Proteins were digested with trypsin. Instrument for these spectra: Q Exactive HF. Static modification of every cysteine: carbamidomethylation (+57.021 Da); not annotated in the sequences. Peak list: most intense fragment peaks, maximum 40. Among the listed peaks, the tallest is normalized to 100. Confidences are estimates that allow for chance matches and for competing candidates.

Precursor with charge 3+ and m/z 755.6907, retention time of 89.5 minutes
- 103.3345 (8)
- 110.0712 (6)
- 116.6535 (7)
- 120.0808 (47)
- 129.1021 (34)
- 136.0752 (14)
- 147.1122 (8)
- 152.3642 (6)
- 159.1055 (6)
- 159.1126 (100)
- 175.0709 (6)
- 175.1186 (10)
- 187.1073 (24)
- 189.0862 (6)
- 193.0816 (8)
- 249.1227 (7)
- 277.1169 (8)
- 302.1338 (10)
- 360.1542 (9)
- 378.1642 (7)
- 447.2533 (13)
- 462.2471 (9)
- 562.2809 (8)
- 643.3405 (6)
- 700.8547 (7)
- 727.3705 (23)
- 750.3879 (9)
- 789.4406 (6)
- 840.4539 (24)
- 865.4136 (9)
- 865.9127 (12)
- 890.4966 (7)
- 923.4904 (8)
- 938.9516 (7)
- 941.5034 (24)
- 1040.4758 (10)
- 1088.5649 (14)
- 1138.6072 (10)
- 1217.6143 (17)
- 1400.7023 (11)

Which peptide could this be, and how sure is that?
SVDSFDDVDFTFTKVDTQAK
Match probability: 99%

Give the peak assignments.
F immonium 120.0808; y1-H2O 129.1021; y1 147.1122; a2 159.1126; b2 187.1073; int. FT 249.1227; b3 302.1338; y4 447.2533; y5 562.2809; y11 2+ 643.3405; y12 2+ 700.8547; y13 2+ 750.3879; y7 789.4406; y15 2+ 865.4136; y15 2+ M+1 865.9127; y8 890.4966; y16 2+ 938.9516; y10 1138.6072; y12 1400.7023